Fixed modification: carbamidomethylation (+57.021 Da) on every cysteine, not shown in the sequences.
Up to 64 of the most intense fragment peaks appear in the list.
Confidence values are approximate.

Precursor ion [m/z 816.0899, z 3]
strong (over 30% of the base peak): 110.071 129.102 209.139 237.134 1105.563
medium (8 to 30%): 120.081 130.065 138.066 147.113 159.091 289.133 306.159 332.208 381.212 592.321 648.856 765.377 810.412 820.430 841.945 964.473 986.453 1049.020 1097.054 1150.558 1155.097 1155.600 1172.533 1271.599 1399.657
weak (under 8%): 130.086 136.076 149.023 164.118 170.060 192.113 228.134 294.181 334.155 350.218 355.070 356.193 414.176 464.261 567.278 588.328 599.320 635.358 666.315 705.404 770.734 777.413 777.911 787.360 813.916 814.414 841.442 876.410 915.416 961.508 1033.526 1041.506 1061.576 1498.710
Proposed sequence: unassigned
Observed mass: 2445.248 Da

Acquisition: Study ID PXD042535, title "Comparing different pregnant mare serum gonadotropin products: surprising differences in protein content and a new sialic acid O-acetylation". Source species: Equus caballus. Sample conditions: material: pregnant mare serum gonadotropin product; product: company D. The digest was prepared with trypsin. MS/MS acquired on Q Exactive.